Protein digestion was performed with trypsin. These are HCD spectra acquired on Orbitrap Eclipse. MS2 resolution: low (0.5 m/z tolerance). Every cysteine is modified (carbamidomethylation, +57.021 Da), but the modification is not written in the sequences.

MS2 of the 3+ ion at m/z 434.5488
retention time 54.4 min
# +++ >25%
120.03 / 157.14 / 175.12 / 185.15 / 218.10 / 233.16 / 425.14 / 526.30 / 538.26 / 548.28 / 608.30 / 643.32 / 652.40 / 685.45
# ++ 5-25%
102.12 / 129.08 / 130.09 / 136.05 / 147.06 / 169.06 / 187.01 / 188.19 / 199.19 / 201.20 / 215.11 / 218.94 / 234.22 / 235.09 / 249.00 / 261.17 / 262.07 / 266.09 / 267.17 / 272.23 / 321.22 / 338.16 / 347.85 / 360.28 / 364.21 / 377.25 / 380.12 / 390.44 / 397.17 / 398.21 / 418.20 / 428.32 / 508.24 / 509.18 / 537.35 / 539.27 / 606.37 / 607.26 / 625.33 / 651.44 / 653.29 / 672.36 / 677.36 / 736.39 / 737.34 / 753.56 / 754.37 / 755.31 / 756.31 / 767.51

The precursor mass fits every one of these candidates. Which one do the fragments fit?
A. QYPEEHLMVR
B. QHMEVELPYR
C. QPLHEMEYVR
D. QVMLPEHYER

Answer B: QHMEVELPYR.

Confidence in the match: firm
Peak assignments:
ion	m/z
immonium Y	136.05
y1-H2O	157.14
y1	175.12
b3²⁺	199.19
b2	266.09
y2-NH3	321.22
y2	338.16
b3	397.17
y3-NH3	418.20
b4-H2O	508.24
b4-NH3	509.18
b4	526.30
y4	548.28
b5-H2O	607.26
b5	625.33
y5	677.36
b6	754.37
b6 isotope	755.31